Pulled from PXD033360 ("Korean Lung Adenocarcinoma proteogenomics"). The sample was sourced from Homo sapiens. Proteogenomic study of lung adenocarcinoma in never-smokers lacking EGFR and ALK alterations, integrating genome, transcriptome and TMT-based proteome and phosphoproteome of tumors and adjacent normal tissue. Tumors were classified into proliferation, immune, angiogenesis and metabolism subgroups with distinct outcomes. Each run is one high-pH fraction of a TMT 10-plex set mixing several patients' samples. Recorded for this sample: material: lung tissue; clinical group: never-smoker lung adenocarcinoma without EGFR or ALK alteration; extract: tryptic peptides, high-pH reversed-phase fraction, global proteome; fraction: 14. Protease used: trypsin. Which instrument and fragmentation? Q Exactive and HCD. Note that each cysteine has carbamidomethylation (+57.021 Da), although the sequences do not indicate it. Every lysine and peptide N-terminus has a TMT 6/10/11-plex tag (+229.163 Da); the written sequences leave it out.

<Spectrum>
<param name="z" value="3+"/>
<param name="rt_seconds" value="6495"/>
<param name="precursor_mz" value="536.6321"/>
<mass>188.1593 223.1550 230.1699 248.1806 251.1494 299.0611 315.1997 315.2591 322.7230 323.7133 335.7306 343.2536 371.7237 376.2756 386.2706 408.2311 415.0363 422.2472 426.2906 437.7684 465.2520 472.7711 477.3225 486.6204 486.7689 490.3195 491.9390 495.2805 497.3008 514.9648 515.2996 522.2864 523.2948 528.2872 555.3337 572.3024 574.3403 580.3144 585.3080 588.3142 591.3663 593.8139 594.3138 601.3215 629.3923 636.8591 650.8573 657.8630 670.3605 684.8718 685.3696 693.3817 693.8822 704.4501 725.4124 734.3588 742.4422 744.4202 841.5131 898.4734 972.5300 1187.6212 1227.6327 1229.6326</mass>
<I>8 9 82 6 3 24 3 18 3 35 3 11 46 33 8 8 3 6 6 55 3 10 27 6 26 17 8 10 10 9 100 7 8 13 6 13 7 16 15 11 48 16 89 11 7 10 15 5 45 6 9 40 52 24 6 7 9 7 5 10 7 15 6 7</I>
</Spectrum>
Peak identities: tag ion 230.1699 | y3-NH3 2+ 315.1997 | a1 315.2591 | y3 2+ 323.7133 | b1 343.2536 | y1 376.2756 | b2-CH4SO 426.2906 | y5 2+ 437.7684 | y6-NH3 2+ 486.7689 | y2 490.3195 | y6 2+ 495.2805 | precursor-CH4SO 3+ 515.2996 | b3-CH4SO 555.3337 | b3-H2O 601.3215 | y3-NH3 629.3923 | b4-CH4SO 670.3605 | b4 734.3588 | y4-NH3 744.4202 | b6-CH4SO 898.4734 | y6-NH3 972.5300
Potential peptides:
1) LM(+15.99)EDLDRNK: very high, 99%
Calculated monoisotopic mass: 1606.8754 Da
Mass error: -0.6 ppm
Bond coverage: 6 of 8
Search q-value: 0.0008
Protein match: Protein S100-A6 (S100A6, P06703)
Residues: 56-64
Species: Homo sapiens
Measured neutral mass: 1606.874 Da
Probable co-eluting peptide: RQLDTETNLHLNTK (4+, m/z 536.06): y2 477.3225 | y3 591.3663 | y4 704.4501 | b4 742.4422 | y5 841.5131 | b8 1187.6212